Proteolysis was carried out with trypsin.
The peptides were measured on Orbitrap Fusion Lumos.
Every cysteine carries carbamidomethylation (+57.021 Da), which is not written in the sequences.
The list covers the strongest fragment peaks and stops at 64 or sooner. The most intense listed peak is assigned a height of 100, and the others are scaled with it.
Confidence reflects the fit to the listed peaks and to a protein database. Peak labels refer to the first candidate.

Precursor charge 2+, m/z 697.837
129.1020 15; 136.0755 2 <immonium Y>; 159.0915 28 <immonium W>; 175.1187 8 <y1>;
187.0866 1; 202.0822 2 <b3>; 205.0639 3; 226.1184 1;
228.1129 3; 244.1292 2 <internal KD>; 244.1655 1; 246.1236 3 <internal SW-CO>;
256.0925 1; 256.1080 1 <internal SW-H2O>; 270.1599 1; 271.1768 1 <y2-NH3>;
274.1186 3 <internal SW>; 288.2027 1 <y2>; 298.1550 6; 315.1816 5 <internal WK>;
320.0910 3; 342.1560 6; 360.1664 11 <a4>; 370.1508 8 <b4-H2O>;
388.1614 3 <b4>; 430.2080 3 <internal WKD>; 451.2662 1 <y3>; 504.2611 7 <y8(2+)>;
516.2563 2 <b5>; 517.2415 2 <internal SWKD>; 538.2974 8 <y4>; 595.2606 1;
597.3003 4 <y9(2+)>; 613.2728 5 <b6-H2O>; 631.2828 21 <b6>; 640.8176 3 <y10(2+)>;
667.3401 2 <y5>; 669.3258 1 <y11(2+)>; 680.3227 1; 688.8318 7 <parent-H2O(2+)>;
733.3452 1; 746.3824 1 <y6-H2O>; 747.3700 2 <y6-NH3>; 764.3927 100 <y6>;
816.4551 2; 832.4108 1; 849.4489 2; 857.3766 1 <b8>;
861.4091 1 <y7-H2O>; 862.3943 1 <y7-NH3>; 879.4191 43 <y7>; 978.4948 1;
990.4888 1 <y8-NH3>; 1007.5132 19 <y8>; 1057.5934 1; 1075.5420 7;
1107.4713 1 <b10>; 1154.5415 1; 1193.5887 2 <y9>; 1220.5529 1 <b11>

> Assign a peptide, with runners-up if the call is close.
GGSWKDPESYIR (0.99)

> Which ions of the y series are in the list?
y1, y2, y3, y4, y5, y6, y7, y8, y9, y10 and y11.